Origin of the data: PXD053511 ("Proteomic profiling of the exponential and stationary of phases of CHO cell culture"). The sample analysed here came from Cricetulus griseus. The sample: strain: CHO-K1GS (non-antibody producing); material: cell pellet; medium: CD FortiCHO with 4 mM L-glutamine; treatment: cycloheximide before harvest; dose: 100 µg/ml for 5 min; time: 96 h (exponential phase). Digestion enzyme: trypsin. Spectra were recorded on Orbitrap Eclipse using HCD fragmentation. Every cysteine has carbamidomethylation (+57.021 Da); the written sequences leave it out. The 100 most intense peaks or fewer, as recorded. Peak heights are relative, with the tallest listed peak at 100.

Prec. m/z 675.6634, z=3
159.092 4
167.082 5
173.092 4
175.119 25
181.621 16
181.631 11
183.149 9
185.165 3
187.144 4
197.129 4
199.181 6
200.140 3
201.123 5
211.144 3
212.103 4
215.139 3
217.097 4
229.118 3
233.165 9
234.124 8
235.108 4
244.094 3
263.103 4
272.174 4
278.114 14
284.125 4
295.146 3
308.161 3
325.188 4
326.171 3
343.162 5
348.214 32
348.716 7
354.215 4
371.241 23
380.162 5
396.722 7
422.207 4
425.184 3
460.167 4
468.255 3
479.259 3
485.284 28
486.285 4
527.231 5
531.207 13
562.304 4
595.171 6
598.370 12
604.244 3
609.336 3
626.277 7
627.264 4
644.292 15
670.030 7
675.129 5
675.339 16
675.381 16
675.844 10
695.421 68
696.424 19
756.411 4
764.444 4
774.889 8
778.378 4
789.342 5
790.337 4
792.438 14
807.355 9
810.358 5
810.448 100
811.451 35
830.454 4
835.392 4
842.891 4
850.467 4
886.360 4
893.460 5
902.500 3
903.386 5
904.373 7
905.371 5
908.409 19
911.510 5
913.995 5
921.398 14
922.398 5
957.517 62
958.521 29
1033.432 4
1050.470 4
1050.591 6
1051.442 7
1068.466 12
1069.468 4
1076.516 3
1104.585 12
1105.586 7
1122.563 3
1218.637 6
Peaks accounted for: [(810.448, "y7"), (695.421, "y6"), (957.517, "y8"), (811.451, "y7 13C"), (348.214, "y6++"), (958.521, "y8 13C"), (485.284, "y4"), (175.119, "y1"), (371.241, "y3"), (696.424, "y6 13C"), (644.292, "b6"), (921.398, "b8"), (278.114, "int YN"), (792.438, "y7-H2O"), (531.207, "b5"), (1104.585, "y9"), (1068.466, "b9"), (598.370, "y5"), (807.355, "b7"), (183.149, "int PL-CO"), (1051.442, "b9-NH3"), (904.373, "b8-NH3"), (348.716, "y6++ 13C"), (396.722, "y7-H2O++"), (626.277, "b6-H2O"), (1105.586, "y9 13C"), (1218.637, "y10"), (201.123, "int DI-CO"), (905.371, "b8-NH3 13C"), (789.342, "b7-H2O"), (903.386, "b8-H2O"), (343.162, "int NDI"), (922.398, "b8 13C"), (235.108, "int FS[Formyl]-CO"), (354.215, "y3-NH3"), (627.264, "b6-NH3"), (284.125, "b3-H2O"), (263.103, "int FS[Formyl]"), (486.285, "y4 13C"), (212.103, "int NP"), (325.188, "int PLN"), (197.129, "int PV"), (1069.468, "b9 13C"), (460.167, "int TEND"), (173.092, "b2"), (244.094, "int EN"), (326.171, "int S[Formyl]PL"), (211.144, "int PL"), (229.118, "int DI"), (295.146, "int FF"), (425.184, "int YNF"), (479.259, "y8++"), (308.161, "int S[Formyl]PL-H2O"), (468.255, "y4-NH3")]
Best candidate: ATENDIYNFFS[Formyl]PLNPVR (confidence 0.90)
Error: +2.2 ppm
Intensity explained: 72%
Bond coverage: 12 of 16
Neutral mass: 2023.968 Da
Residues whose order the peaks leave open: A1-T2, E3-D5, P15-V16